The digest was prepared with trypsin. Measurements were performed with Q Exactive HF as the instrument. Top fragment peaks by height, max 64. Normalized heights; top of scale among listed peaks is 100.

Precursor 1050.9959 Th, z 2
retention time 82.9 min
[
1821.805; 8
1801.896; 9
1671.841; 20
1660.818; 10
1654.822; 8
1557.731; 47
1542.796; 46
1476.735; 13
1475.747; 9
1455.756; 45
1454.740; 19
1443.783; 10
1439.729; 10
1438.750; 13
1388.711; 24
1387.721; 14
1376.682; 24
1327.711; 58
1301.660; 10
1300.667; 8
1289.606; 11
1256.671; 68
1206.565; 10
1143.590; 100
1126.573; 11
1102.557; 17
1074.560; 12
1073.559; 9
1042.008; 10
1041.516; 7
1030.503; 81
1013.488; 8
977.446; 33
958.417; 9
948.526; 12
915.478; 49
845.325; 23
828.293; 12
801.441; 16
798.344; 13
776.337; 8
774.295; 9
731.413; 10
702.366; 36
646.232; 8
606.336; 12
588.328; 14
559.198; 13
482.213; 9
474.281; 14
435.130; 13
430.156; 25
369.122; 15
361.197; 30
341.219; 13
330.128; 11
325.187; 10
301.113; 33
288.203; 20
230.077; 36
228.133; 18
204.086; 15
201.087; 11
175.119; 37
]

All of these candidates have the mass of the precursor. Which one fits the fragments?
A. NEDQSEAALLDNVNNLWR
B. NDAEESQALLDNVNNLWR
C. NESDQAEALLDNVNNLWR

Answer: B
For the b and y ions, the match counts are 14 for A, 22 for B and 14 for C.

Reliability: 0.90
Peaks accounted for: {"y(9)+": 1143.590, "y(8)+": 1030.503, "y(10)+": 1256.671, "y(11)+": 1327.711, "y(7)+": 915.478, "y(13)+": 1542.796, "y(12)+": 1455.756, "y(1)+": 175.119, "b(2)+": 230.077, "y(5)+": 702.366, "b(3)+": 301.113, "y(2)+": 361.197, "b(4)+": 430.156, "b(8)+": 845.325, "y(14)+": 1671.841, "int NL": 228.133, "y(6)+": 801.441, "y(4)+": 588.328, "y(3)+": 474.281, "y(12)-NH3+": 1438.750, "b(5)+": 559.198, "b(8)-NH3+": 828.293, "int AE": 201.087, "int AEE": 330.128, "b(9)+": 958.417, "b(7)+": 774.295, "y(14)-NH3+": 1654.822, "b(6)+": 646.232}